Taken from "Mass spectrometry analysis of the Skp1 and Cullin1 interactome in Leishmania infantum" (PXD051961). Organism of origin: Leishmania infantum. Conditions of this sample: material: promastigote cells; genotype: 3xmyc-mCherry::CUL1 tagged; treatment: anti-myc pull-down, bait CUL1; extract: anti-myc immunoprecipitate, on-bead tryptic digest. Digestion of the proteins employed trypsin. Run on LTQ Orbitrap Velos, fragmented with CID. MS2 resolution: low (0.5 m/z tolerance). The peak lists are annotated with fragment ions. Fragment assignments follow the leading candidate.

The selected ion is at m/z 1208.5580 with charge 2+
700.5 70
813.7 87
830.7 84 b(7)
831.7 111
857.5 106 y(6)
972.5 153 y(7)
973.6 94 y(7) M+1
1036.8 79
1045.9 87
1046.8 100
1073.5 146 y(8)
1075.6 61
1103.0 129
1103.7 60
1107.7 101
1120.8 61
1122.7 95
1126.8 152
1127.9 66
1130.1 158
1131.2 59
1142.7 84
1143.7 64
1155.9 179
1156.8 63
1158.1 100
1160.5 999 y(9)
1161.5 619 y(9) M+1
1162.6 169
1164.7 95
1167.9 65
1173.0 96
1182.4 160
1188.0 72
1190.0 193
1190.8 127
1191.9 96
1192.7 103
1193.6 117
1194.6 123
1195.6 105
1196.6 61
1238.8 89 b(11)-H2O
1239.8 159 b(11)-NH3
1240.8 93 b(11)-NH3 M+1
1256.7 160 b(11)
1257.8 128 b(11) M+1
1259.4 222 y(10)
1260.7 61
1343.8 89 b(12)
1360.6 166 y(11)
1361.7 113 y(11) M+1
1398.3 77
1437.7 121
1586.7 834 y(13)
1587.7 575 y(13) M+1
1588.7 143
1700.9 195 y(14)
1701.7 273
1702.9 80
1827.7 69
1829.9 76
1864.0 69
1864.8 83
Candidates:
  VILINYNPETVSTDYDEC[Carbamidomethyl]DR (very strong, 99%)
Modifications: carbamidomethylation on C18
Formula: C103H158N26O39S
Explained intensity: 52%
Bonds covered: 8 of 19
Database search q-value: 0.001
Protein's organism: Leishmania infantum
Observed mass: 2415.101 Da
Residues the ladder does not order: V1-Y6, P8-E9, Y15-R20